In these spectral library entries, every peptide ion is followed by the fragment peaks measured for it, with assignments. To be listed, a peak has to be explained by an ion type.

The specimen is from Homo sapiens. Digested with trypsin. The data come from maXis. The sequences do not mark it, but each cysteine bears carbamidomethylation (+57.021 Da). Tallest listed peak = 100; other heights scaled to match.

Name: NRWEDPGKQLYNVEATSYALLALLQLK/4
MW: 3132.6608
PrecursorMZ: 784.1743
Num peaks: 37
260.199 2 y2
370.246 7 y3-H2O
371.230 3 y3-NH3
388.254 11 y3
457.234 2 b3
501.341 33 y4
586.274 7 b4
600.964 3 b15+++
614.423 47 y5
685.462 75 y6
701.300 43 b5
798.549 54 y7
855.376 6 b7
900.933 3 b15++
911.632 28 y8
982.668 20 y9
1145.729 11 y10
1224.620 7 b10
1232.761 6 y11
1404.857 2 y13
1501.707 15 b12
1572.794 2 a13
1600.805 11 b13
1729.825 30 b14
1783.838 2 b15-NH3
1883.900 27 b16-H2O
1901.925 18 b16
1970.931 77 b17-H2O
1988.943 23 b17
2124.014 4 a18
2134.000 22 b18-H2O
2152.009 17 b18
2206.057 11 b19-NH3
2223.051 100 b19
2336.130 54 b20
2449.210 4 b21
2520.251 26 b22
Probability correct: 98%